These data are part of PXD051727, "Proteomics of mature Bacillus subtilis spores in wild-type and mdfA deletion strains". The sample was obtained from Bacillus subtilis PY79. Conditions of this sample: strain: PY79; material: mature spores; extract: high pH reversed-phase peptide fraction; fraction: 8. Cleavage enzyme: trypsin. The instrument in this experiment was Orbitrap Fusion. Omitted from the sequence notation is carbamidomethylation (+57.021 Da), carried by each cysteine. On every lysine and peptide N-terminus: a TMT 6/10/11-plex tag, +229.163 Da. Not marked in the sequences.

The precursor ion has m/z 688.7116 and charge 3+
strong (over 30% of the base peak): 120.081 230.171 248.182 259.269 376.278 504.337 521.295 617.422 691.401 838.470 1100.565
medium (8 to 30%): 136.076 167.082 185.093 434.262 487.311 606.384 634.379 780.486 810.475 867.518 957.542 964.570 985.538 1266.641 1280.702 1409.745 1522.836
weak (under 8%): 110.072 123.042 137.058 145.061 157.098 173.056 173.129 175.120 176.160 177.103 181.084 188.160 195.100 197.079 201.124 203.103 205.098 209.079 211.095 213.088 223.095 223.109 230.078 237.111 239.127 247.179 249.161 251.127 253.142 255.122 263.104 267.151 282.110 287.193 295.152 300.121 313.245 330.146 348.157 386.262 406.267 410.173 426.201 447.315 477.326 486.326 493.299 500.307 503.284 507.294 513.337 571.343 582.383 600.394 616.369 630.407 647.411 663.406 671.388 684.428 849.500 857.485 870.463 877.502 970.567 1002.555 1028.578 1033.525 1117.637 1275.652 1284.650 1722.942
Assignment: GFSLGFFDPSYLQK
Match confidence: 99%
Modifications: only the fixed ones
Formula: C94[13C]8H148N18[15N]2O25
Precursor error: -0.2 ppm
Matched intensity: 71%
Bond coverage: 13 of 13
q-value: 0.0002
Taxon: Bacillus subtilis
Precursor neutral mass: 2063.113 Da
Order not shown by the fragments: none
Peak annotations: {"F immonium": 120.081, "Y immonium": 136.076, "PS-CO internal": 157.098, "PS-H2O internal": 167.082, "SL-CO internal": 173.129, "GF-CO internal": 177.103, "PS internal": 185.093, "SL internal": 201.124, "GF internal": 205.098, "DP internal": 213.088, "whole tag": 230.171, "FD internal": 263.104, "DPS-H2O internal": 282.110, "b1": 287.193, "DPS internal": 300.121, "PSY-H2O internal": 330.146, "PSY internal": 348.157, "y1": 376.278, "a2": 406.267, "FFD internal": 410.173, "b2": 434.262, "y2-H2O": 486.326, "y2-NH3": 487.311, "a3": 493.299, "b3-H2O": 503.284, "y2": 504.337, "b3": 521.295, "y3-NH3": 600.394, "a4": 606.384, "b4-H2O": 616.369, "y3": 617.422, "b4": 634.379, "a5": 663.406, "b5": 691.401, "y4": 780.486, "a6": 810.475, "b6": 838.470, "y5-H2O": 849.500, "y5": 867.518, "a7": 957.542, "y6": 964.570, "b7": 985.538, "b8": 1100.565, "b10-H2O": 1266.641, "b10": 1284.650}